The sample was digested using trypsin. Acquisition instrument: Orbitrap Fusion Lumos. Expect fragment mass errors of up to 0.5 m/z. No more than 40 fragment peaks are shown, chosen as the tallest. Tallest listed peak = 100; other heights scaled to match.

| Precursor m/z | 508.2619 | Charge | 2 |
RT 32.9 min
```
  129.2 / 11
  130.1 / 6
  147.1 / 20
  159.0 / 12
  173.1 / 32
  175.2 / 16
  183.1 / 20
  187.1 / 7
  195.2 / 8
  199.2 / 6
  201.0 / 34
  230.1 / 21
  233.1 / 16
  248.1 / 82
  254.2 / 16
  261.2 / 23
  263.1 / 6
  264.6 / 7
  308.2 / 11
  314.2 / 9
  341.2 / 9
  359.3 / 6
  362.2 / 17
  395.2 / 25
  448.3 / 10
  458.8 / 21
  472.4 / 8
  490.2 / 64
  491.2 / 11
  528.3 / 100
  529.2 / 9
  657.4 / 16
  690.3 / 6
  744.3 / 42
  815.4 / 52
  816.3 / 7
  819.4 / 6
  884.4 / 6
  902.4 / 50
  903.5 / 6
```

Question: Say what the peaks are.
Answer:
m/z 528.3: y4
m/z 815.4: y7
m/z 902.4: y8
m/z 744.3: y6
m/z 201.0: b2
m/z 173.1: a2
m/z 183.1: b2-H2O
m/z 254.2: b3-H2O
m/z 175.2: y1
m/z 657.4: y5
m/z 529.2: y4 iso1
m/z 341.2: b4-H2O
m/z 264.6: y4²⁺
m/z 816.3: y7 iso1
m/z 903.5: y8 iso1
m/z 359.3: b4
m/z 884.4: y8-H2O

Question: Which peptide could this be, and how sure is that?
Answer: LSASEPQQR
Confidence: 0.99
Could also be: none found